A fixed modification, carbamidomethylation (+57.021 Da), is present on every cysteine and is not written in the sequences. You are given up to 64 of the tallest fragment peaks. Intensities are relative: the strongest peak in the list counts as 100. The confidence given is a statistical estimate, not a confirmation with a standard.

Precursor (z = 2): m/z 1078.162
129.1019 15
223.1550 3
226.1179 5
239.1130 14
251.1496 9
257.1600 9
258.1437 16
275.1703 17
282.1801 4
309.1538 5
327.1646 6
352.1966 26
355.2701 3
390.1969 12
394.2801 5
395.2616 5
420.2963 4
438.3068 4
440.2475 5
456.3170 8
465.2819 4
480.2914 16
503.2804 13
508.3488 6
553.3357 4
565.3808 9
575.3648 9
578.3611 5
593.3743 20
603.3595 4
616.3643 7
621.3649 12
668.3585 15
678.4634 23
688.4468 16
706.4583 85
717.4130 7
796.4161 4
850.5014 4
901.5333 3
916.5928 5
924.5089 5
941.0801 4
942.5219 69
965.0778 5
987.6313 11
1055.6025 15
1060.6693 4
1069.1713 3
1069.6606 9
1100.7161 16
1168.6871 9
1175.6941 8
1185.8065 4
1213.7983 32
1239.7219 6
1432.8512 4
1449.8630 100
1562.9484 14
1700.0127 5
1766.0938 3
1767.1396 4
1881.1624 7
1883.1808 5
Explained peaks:
1449.86  y13
706.46  b6
942.52  y8
1213.80  b11
352.20  int THL
678.46  a6
593.37  b5
275.17  y2
258.14  y2-NH3
688.45  b6-H2O
1100.72  b10
480.29  int LKTH
668.36  int PQTLLD
1055.60  y9
129.10  y1-H2O
1562.95  y14
239.11  int TH
503.28  y4
390.20  y3
987.63  b9
1168.69  y10
251.15  int HL
257.16  y2-H2O
575.36  b5-H2O
565.38  a5
456.32  b4
1881.16  b17
717.41  y6
616.36  y5
1239.72  y11
508.35  int PLALL
327.16  int PQT
924.51  y8-H2O
965.08  y17++
1700.01  y15
440.25  int LPQT
916.59  b8
395.26  int LPLA
226.12  int PQ
309.15  int PQT-H2O
553.34  int PQTLL
438.31  b4-H2O
282.18  int PLA
941.08  b17++
1185.81  a11
850.50  y15++
223.16  int HL-CO
355.27  b3
What it could be:
* LLKTHLPLALLPQTLLDQK - secure, 99%
Mods: none
Monoisotopic mass: 2154.3140 Da
Share of listed intensity explained: 90%
Backbone bonds with an ion: 14 of 18
Order not fixed by the main ion series: P7-L8, P12-Q13, Q18-K19

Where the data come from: The sample was obtained from Homo sapiens. The digesting enzyme was trypsin. The data were collected using HCD fragmentation.